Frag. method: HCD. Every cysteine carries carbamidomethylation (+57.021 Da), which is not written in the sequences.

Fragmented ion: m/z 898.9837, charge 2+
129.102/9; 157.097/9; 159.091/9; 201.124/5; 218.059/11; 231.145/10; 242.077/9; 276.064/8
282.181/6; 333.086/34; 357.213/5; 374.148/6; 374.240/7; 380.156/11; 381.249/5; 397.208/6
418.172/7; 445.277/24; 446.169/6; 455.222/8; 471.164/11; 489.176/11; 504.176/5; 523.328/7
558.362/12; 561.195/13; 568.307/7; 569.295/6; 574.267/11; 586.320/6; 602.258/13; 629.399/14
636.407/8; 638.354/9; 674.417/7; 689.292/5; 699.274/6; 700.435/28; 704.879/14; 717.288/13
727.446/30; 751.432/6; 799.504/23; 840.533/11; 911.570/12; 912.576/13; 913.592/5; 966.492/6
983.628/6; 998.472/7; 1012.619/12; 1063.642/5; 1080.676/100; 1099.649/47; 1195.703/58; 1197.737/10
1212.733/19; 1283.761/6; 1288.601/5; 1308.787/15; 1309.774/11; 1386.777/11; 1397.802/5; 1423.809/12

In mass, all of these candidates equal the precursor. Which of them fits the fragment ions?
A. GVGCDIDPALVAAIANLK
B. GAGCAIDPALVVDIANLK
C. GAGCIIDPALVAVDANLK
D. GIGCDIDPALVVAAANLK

Option A.

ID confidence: very high, 99%
Ions assigned: 129.102 (a2) | 157.097 (b2) | 218.059 (int. GC) | 276.064 (int. CD) | 282.181 (int. PAL) | 333.086 (int. GCD) | 357.213 (y3-NH3) | 374.148 (b4) | 374.240 (y3) | 381.249 (int. PALV) | 397.208 (int. IDPA) | 445.277 (y4) | 446.169 (int. GCDI) | 471.164 (b5-H2O) | 489.176 (b5) | 504.176 (int. CDID) | 523.328 (int. PALVAA) | 558.362 (y5) | 574.267 (a6) | 602.258 (b6) | 629.399 (y6) | 689.292 (a7) | 699.274 (b7-H2O) | 700.435 (y7) | 717.288 (b7) | 799.504 (y8) | 983.628 (y10) | 1063.642 (y11-NH3) | 1080.676 (y11) | 1195.703 (y12) | 1308.787 (y13) | 1423.809 (y14)